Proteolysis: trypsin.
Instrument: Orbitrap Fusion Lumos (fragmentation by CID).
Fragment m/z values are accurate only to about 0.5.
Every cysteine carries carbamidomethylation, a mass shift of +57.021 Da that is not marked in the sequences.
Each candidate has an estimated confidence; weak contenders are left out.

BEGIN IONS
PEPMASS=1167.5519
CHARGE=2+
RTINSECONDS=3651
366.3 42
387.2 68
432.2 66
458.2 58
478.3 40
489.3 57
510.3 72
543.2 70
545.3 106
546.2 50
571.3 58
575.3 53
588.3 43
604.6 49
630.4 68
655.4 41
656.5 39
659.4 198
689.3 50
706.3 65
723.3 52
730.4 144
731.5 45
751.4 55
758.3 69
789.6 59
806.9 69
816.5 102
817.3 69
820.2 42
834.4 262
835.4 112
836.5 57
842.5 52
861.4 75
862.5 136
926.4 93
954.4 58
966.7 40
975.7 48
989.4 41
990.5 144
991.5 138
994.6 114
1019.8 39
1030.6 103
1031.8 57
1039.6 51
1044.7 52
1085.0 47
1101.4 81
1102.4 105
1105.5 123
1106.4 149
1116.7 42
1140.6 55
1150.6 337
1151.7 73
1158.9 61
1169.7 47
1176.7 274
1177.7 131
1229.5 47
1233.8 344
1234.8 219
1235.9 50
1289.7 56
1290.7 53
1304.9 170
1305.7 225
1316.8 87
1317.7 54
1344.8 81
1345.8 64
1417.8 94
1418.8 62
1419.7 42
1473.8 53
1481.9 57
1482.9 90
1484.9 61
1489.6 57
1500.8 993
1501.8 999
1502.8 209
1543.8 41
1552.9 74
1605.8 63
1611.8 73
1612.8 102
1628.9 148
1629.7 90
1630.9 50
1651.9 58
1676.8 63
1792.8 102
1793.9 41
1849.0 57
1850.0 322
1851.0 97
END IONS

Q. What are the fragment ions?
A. 432.2 = y3 | 545.3 = y4 | 730.4 = y6 | 861.4 = y7 | 990.5 = y8 | 1105.5 = y9 | 1176.7 = y10 | 1289.7 = y11 | 1500.8 = y13 | 1628.9 = y14 | 387.2 = b4 | 543.2 = b6 | 706.3 = b7 | 834.4 = b8 | 1229.5 = b12 | 1344.8 = b13 | 1473.8 = b14 | 655.4 = y5-H2O | 1611.8 = y14-NH3 | 816.5 = b8-H2O | 1140.6 = b11-H2O | 458.2 = a5 | 546.2 = y4 13C | 731.5 = y6 13C | 835.4 = b8 13C | 1177.7 = y10 13C | 1290.7 = y11 13C | 1345.8 = b13 13C | 1501.8 = y13 13C | 1629.7 = y14 13C

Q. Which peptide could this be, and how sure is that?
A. {"MPSAVGYQPNLADEMGQLQER": "99%"}

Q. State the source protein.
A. ATP synthase subunit beta (atpD, U1F213), residues 282 to 302.

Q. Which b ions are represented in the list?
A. b4, b6, b7, b8, b12, b13 and b14.

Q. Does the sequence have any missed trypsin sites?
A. It has none.